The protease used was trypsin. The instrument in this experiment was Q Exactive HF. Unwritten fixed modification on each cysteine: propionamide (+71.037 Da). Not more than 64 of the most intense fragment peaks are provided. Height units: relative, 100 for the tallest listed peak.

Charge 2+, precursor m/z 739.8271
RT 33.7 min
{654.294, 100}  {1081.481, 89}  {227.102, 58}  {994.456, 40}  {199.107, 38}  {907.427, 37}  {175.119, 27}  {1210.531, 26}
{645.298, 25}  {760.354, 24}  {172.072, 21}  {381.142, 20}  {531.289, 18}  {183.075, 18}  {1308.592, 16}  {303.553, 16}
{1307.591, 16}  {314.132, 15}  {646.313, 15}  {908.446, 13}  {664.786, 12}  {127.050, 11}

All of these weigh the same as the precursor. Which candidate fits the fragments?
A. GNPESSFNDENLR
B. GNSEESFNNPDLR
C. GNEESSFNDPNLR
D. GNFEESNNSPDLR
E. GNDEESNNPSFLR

The answer is A, GNPESSFNDENLR.

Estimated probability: 99%
Peak labels: 175.119 y1; 531.289 y4; 646.313 y5; 760.354 y6; 907.427 y7; 994.456 y8; 1081.481 y9; 1210.531 y10; 1307.591 y11; 654.294 y11^2+; 172.072 b2; 645.298 y11-H2O^2+; 381.142 b4-NH3; 199.107 int(PE-CO); 227.102 int(PE); 314.132 int(PES); 1308.592 y11 iso1